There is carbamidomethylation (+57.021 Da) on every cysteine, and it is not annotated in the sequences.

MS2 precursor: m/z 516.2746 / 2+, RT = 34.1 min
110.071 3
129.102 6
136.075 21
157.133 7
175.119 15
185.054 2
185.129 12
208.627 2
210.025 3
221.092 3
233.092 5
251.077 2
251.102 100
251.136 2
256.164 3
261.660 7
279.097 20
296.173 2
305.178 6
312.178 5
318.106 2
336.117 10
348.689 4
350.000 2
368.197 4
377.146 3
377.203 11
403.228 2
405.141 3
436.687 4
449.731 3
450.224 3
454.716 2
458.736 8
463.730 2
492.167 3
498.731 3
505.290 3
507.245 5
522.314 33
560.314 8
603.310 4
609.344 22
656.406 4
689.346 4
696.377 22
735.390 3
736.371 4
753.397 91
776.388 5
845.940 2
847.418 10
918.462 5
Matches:
#1 LAASEGSLQR (prob. 90%)
Mods: none
Mass error: -5.9 ppm
Share of listed intensity explained: 12%
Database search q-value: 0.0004
Precursor neutral mass: 1030.535 Da
Peak annotations: 175.12 y1 | 560.31 y5 | 776.39 y7 | 847.42 y8 | 918.46 y9 | 185.13 b2 | 256.16 b3 | 157.13 a2
Likely co-fragmented peptide: DYGSSPLHR, 2+, precursor 516.25. Ions: 279.10 b2 | 312.18 y2 | 336.12 b3 | 522.31 y4 | 609.34 y5 | 696.38 y6 | 753.40 y7

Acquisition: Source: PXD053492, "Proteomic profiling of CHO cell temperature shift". The material is from Cricetulus griseus. Recorded for this sample: strain: CHO-K1 (monoclonal antibody producing); material: cells; medium: SFM-II; treatment: temperature shift to 31 °C. Enzymatic digestion was performed using trypsin. Mass spectrometer Orbitrap Eclipse, fragmentation HCD.